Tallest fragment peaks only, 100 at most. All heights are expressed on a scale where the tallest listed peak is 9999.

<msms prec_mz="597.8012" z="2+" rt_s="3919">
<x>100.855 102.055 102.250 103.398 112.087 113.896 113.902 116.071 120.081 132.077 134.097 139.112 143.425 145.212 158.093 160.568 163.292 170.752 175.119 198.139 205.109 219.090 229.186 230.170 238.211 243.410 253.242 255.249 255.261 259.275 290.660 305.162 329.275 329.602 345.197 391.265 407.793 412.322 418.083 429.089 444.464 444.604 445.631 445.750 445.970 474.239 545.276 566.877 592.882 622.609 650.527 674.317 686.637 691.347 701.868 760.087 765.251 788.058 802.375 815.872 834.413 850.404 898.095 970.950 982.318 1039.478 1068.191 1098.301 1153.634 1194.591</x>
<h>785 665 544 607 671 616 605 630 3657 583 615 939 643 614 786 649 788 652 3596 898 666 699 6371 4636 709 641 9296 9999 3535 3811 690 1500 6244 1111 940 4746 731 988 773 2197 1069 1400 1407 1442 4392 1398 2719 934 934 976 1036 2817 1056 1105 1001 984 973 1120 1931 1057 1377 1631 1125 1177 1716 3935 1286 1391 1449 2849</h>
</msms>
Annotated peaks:
mz,ion
102.055,imm. E
112.087,imm. R-NH3
120.081,imm. F
158.093,y1-NH3
175.119,y1
230.170,cleaved tag
305.162,y2-NH3
345.197,b1
474.239,b2
545.276,b3
674.317,b4
802.375,b5
850.404,y7
1194.591,prec
Putative peptide: [TMT6plex]-DEAEQAFR - 98%
Modified residues: a TMT 6/10/11-plex tag on the N-terminus; Elemental formula: C48[13C]4H80N13[15N]O18; Monoisotopic mass: 1193.5880 Da; Intensity explained: 23%; Cleavages seen: 6 of 7; Observed mass: 1193.588 Da; Residues the ladder does not order: A6-F7

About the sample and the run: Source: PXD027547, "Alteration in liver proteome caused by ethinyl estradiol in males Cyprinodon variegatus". Sample species: Cyprinodon variegatus. The sample: run type: fraction series; material: liver; sex: male; TMT mix: 5 ethinyl estradiol 100 ng/L pools and 5 solvent control (DMSO) pools; time: 7 days exposure. The proteins underwent trypsin digestion. Analysis was carried out on LTQ Orbitrap Elite.